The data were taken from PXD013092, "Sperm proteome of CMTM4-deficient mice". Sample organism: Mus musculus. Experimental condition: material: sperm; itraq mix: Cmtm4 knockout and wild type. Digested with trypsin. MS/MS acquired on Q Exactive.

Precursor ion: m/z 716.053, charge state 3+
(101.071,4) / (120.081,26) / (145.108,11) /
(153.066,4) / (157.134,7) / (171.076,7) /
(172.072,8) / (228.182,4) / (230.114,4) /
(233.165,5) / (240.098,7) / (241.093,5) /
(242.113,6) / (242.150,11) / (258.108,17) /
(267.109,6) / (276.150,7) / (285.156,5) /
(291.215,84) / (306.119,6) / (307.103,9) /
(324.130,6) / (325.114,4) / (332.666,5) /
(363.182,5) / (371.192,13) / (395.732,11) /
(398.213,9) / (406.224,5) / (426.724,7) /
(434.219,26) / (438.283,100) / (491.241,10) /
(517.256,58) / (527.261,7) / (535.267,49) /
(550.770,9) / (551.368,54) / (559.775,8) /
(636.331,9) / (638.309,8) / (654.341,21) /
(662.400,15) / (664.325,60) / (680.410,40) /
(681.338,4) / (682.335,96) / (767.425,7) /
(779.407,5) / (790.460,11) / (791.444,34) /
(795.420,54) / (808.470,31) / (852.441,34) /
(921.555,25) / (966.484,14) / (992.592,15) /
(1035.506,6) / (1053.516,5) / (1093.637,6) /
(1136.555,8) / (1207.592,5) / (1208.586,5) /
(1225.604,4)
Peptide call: [iTRAQ4plex]-MSATFIGNSTAIQELFK[iTRAQ4plex]
Confidence in the match: 0.90
Close rivals: [iTRAQ4plex]-MASTFIGNSTAIQELFK[iTRAQ4plex] (0.10)
Share of listed intensity explained: 87% | Bond coverage: 16 of 16 | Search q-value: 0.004 | Order not shown by the fragments: none
Fragment assignments, taking the likeliest candidate:
438.283 y2
682.335 b5
291.215 y1
664.325 b5-H2O
517.256 b4-H2O
551.368 y3
795.420 b6
535.267 b4
680.410 y4
852.441 b7
791.444 y5-NH3
808.470 y5
120.081 immonium F
434.219 b3
921.555 y6
654.341 a5
258.108 internal-QE
992.592 y7
662.400 y4-H2O
966.484 b8
371.192 internal-IQE
145.108 cleaved tag
395.732 y5-H2O^2
790.460 y5-H2O
242.150 internal-IQ
1136.555 b10-H2O
172.072 internal-GN
276.150 b1
767.425 a6
240.098 internal-QE-H2O
1093.637 y8
1035.506 b9-H2O
406.224 a3
285.156 internal-IGN
1208.586 b11-H2O M+1
363.182 b2
1053.516 b9
1207.592 b11-H2O
1225.604 b11
101.071 immonium Q
230.114 internal-QE-CO